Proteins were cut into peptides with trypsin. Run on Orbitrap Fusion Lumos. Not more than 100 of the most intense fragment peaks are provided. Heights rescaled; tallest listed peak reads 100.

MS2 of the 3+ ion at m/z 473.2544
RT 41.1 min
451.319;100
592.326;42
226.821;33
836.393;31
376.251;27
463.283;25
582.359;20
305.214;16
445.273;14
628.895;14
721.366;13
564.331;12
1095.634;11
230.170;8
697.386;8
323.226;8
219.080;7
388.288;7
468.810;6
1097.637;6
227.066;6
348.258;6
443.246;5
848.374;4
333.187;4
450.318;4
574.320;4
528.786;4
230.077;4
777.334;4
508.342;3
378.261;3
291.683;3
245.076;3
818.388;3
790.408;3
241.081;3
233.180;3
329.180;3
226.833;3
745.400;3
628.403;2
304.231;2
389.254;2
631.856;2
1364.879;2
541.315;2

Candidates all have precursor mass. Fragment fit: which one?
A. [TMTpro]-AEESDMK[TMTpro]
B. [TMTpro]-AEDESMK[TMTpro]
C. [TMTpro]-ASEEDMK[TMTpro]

Choice C ([TMTpro]-ASEEDMK[TMTpro]).

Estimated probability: 0.98
Annotation: 227.066 internal ED-H2O; 245.076 internal ED; 291.683 y2^2; 305.214 cleaved tag; 348.258 a1; 376.251 b1; 445.273 b2-H2O; 451.319 y1; 463.283 b2; 564.331 a3; 574.320 b3-H2O; 582.359 y2; 592.326 b3; 697.386 y3; 721.366 b4; 818.388 b5-H2O; 836.393 b5